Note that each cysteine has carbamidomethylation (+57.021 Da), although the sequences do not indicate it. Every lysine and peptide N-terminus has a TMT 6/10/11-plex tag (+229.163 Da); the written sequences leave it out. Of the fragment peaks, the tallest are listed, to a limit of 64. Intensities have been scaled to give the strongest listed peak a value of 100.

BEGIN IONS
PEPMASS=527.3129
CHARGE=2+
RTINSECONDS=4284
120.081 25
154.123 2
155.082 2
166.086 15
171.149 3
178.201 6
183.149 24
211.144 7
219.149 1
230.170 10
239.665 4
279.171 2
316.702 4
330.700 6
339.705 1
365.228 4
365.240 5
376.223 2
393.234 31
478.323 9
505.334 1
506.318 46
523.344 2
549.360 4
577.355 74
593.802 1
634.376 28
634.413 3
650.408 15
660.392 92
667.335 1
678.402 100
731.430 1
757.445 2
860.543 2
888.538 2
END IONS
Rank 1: YIATPIF (prob. 99%)
Chemical formula: C50[13C]4H81N8[15N]O12
Monoisotopic mass: 1052.6109 Da
Precursor error: +0.3 ppm
Intensity explained: 87%
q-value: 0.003
Source protein: Glutathione S-transferase Mu 1 (Gstm1, P10649)
Residues: 203-209
Organism: Mus musculus
Precursor neutral mass: 1052.611 Da
Residues the ladder does not order: none
Fragment annotation: 166.09 y1 | 279.17 y2 | 376.22 y3 | 393.23 b1 | 506.32 b2 | 577.36 b3 | 678.40 b4 | 888.54 b6 | 660.39 b4-H2O | 757.45 b5-H2O | 365.24 a1 | 478.32 a2 | 549.36 a3 | 650.41 a4 | 860.54 a6 | 183.15 internal-PI-CO | 211.14 internal-PI | 120.08 imm(F) | 230.17 intact tag

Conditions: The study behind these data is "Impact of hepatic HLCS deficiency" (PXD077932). Sample organism: Mus musculus. The sample: run type: fraction series; material: liver; genotype: Hlcs floxed; time: 24 h fasted; tmt mix: eGFP-injected control and iCre-injected Hlcs liver knockout; fraction: 9. enzyme=trypsin. MS instrument: Orbitrap Fusion Lumos | fragmentation: HCD.